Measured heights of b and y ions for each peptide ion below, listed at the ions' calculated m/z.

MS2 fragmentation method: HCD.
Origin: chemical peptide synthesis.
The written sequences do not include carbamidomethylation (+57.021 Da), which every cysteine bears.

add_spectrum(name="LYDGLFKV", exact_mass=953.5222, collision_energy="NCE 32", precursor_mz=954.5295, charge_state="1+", msms=[(246.181, 77, "y2"), (277.155, 26, "b2"), (392.182, 22, "b3"), (393.250, 79, "y3"), (449.203, 100, "b4"), (506.334, 8, "y4"), (562.287, 45, "b5"), (563.355, 50, "y5"), (678.382, 29, "y6"), (709.356, 16, "b6"), (837.451, 12, "b7"), (841.445, 11, "y7")])

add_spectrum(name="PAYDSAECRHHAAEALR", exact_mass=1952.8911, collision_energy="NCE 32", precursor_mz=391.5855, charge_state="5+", msms=[(144.605, 2, "y2^2"), (169.097, 85, "b2"), (175.119, 100, "y1"), (288.203, 76, "y2"), (332.160, 38, "b3"), (359.240, 55, "y3"), (384.212, 17, "y7^2"), (407.540, 3, "y10^3"), (442.188, 11, "b11^3"), (447.187, 44, "b4"), (450.555, 5, "y11^3"), (465.867, 3, "b12^3"), (474.234, 19, "y12^3"), (488.283, 25, "y4"), (503.244, 12, "y13^3"), (530.792, 3, "y9^2"), (534.219, 5, "b5"), (559.320, 42, "y5"), (594.249, 16, "b10^2"), (605.257, 10, "b6"), (610.807, 3, "y10^2"), (630.357, 38, "y6"), (675.328, 4, "y11^2")])

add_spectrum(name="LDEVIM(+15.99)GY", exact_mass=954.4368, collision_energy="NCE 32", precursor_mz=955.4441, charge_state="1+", msms=[(182.081, 3, "y1"), (229.118, 51, "b2"), (239.103, 6, "y2"), (358.161, 100, "b3"), (386.138, 58, "y3"), (457.229, 81, "b4"), (499.222, 24, "y4"), (570.313, 12, "b5")])

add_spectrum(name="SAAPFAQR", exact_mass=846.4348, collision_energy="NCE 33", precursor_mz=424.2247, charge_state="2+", msms=[(159.076, 68, "b2"), (175.119, 11, "y1"), (230.114, 8, "b3"), (303.178, 4, "y2"), (309.672, 56, "y5^2"), (345.190, 2, "y6^2"), (374.215, 32, "y3"), (521.283, 60, "y4"), (618.336, 100, "y5"), (689.373, 23, "y6"), (760.410, 1, "y7")])

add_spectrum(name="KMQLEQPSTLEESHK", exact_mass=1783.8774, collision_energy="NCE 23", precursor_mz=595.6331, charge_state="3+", msms=[(147.113, 6, "y1"), (260.143, 5, "b2"), (315.668, 6, "b5^2"), (371.204, 13, "y3"), (371.690, 11, "y6^2"), (379.697, 18, "b6^2"), (388.201, 6, "b3"), (422.214, 13, "y7^2"), (428.223, 8, "b7^2"), (471.739, 15, "b8^2"), (500.246, 18, "y4"), (501.285, 11, "b4"), (514.256, 100, "y9^2"), (522.263, 2, "b9^2"), (578.286, 18, "y10^2"), (578.805, 5, "b10^2"), (629.289, 42, "y5"), (630.328, 40, "b5"), (642.807, 3, "y11^2"), (643.326, 2, "b11^2"), (699.349, 8, "y12^2"), (742.373, 35, "y6"), (758.387, 77, "b6"), (763.378, 13, "y13^2"), (819.893, 10, "b14^2"), (828.898, 37, "y14^2"), (843.421, 52, "y7"), (930.453, 18, "y8"), (942.471, 10, "b8"), (1027.505, 44, "y9"), (1043.519, 11, "b9")])

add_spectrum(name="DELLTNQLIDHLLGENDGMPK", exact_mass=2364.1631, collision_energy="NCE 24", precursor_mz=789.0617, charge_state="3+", msms=[(244.166, 12, "y2"), (245.077, 43, "b2"), (358.161, 45, "b3"), (432.228, 2, "y4"), (471.245, 18, "b4"), (572.293, 4, "b5"), (605.798, 2, "y11^2"), (646.828, 5, "b11^2"), (661.297, 4, "y6"), (663.311, 7, "y12^2"), (703.370, 7, "b12^2"), (719.853, 9, "y13^2"), (759.912, 4, "b13^2"), (776.395, 7, "y14^2"), (788.422, 55, "b14^2"), (840.425, 5, "y15^2"), (847.361, 25, "y8"), (897.446, 25, "y16^2"), (927.478, 4, "b8"), (947.970, 100, "y17^2"), (960.445, 5, "y9"), (995.989, 7, "b18^2"), (1004.512, 59, "y18^2"), (1061.054, 21, "y19^2")])

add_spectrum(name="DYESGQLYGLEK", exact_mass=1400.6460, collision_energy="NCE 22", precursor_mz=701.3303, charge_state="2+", msms=[(147.113, 8, "y1"), (276.155, 18, "y2"), (279.098, 79, "b2"), (389.239, 5, "y3"), (408.140, 47, "b3"), (446.261, 42, "y4"), (495.172, 17, "b4"), (497.764, 2, "y9^2"), (552.194, 4, "b5"), (562.285, 21, "y10^2"), (609.324, 41, "y5"), (643.817, 6, "y11^2"), (680.252, 9, "b6"), (722.408, 30, "y6"), (793.336, 15, "b7"), (850.467, 13, "y7"), (907.488, 49, "y8"), (956.400, 10, "b8"), (994.520, 100, "y9"), (1013.421, 3, "b9"), (1123.563, 54, "y10"), (1126.505, 6, "b10"), (1255.548, 3, "b11")])